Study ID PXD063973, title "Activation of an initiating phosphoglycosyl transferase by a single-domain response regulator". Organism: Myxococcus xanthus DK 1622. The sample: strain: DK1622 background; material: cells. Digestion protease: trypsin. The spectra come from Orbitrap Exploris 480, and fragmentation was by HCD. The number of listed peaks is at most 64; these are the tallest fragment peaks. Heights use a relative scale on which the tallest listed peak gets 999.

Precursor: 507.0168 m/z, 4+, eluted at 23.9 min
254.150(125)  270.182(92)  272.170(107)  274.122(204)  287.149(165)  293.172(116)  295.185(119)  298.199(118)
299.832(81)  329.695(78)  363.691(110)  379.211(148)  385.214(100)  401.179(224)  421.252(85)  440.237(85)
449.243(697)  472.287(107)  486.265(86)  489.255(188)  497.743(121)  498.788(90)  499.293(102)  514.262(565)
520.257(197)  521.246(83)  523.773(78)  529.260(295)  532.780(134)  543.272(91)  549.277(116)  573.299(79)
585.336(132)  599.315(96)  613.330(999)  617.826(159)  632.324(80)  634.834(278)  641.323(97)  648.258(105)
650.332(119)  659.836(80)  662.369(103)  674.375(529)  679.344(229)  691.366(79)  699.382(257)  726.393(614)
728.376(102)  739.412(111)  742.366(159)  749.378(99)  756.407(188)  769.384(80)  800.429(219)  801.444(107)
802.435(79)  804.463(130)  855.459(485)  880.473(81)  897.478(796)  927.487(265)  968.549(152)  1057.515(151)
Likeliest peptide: ERDLVLELC[+57.0215]PTSNLHTK
Assignment confidence: about even, 50%
Alternative assignments: ERDIVLELC[+57.0215]PTSNLHTK [about even, 50%]
Neutral mass: 2024.038 Da
Peaks accounted for (best match): y3+ = 385.21 | y6+ = 699.38 | y7+ = 800.43 | y8+ = 897.48 | y8++ = 449.24 | y8+++ = 299.83 | y9+ = 1057.52 | y9++ = 529.26 | y11++ = 650.33 | y13++ = 756.41 | b3+ = 401.18 | b4+ = 514.26 | b5+ = 613.33 | b7+ = 855.46 | b8+ = 968.55 | y8-H2O++ = 440.24 | y9-H2O++ = 520.26 | y11-H2O++ = 641.32 | a4+ = 486.27 | a5+ = 585.34 | internal LC[+57.0215] = 274.12